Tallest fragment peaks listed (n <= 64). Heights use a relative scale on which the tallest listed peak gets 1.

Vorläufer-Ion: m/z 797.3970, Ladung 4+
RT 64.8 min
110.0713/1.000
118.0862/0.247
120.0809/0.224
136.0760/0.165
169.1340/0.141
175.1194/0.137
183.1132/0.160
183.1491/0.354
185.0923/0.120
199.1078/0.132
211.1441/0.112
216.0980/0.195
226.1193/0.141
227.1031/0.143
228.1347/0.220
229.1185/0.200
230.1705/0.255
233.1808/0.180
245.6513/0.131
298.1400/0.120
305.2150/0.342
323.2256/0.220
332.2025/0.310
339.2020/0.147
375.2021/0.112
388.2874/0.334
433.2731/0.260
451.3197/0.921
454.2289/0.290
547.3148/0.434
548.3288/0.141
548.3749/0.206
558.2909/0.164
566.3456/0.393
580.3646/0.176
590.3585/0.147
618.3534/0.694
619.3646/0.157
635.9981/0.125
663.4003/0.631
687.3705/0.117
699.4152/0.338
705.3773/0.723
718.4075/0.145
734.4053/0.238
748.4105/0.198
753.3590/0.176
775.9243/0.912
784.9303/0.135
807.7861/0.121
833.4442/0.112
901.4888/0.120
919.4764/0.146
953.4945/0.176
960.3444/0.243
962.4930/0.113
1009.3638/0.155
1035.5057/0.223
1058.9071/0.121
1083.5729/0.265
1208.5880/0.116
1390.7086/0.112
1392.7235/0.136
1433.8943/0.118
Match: (tmtpro)-QGGASQSDK(tmtpro)T(ph)PEELFHPLGADSQV
Estimated probability: 70%
Alternatives: (tmtpro)-QGGASQSDK(tmtpro)TPEELFHPLGADS(ph)QV, probability 15%
Positional isomers that this scan does not fully resolve.
Peak annotations for the leading candidate: imm(H) (110.0713); b10-H3PO4^2 (775.9243); b4 (618.3534); b3 (547.3148); intact tag (305.2150); int. PLGAD (454.2289); b15-H3PO4^2 (1083.5729); b1 (433.2731); y1 (118.0862); b9^2 (734.4053); imm(F) (120.0809); b8 (1035.5057); y2-H2O (228.1347); y2-NH3 (229.1185); int. GAS (216.0980); b13-H3PO4^2 (953.4945); int. PEELFH (753.3590); int. PLGA (339.2020); a4 (590.3585); b5-H2O (687.3705); b6 (833.4442)

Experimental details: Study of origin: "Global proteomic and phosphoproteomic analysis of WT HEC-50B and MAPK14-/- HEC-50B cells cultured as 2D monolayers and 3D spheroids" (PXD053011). The biological source of the sample is Homo sapiens. Experimental condition: strain: HEC-50B; material: cells; time: 12 days culture; extract: phosphopeptides (Fe-NTA enrichment); mixed conditions: wild type and MAPK14 knockout, 2D monolayer and 3D spheroid; fraction: 4. The sample was digested using trypsin. Fragmentation: HCD; instrument: Orbitrap Exploris 480.